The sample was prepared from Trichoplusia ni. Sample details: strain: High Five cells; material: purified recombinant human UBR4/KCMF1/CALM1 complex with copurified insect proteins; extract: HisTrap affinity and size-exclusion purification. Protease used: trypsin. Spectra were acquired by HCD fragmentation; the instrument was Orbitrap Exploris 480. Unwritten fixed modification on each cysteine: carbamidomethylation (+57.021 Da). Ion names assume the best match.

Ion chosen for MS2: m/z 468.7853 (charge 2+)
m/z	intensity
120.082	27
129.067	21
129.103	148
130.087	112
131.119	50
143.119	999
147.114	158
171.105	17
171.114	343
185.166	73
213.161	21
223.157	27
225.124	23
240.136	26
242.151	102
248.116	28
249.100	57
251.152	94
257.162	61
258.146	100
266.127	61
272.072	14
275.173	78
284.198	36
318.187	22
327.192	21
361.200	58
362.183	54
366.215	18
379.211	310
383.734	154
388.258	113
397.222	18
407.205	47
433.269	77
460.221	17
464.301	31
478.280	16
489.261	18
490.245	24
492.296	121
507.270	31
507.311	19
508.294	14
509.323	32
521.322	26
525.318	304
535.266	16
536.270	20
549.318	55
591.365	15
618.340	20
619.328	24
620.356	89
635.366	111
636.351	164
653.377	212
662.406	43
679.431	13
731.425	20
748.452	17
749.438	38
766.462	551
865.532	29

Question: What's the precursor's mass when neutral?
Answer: 935.556 Da, calculated as (m/z − 1.00728) × 2.

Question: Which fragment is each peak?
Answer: 147.114: y1 +K; 275.173: y2 +Q; 388.258: y3 +L; 525.318: y4 +H; 653.377: y5 +Q; 327.192: y5++; 766.462: y6 +I; 383.734: y6++; 865.532: y7 +V; 433.269: y7++; 171.114: b2 +AV; 284.198: b3 +I; 549.318: b5 +QH; 662.406: b6 +L; 129.103: y1-H2O; 130.087: y1-NH3; 257.162: y2-H2O; 258.146: y2-NH3; 507.311: y4-H2O; 508.294: y4-NH3; 636.351: y5-NH3; 749.438: y6-NH3; 143.119: a2; 521.322: a5; 185.166: int. VI-CO; 213.161: int. VI; 223.157: int. HL-CO; 242.151: int. IQ; 251.152: int. HL; 266.127: int. QH; 379.211: int. IQH; 478.280: int. VIQH; 492.296: int. IQHL; 507.270: int. QHLQ

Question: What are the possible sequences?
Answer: AVIQHLQK
Certainty: 99%

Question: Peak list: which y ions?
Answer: y1, y2, y3, y4, y5, y6 and y7.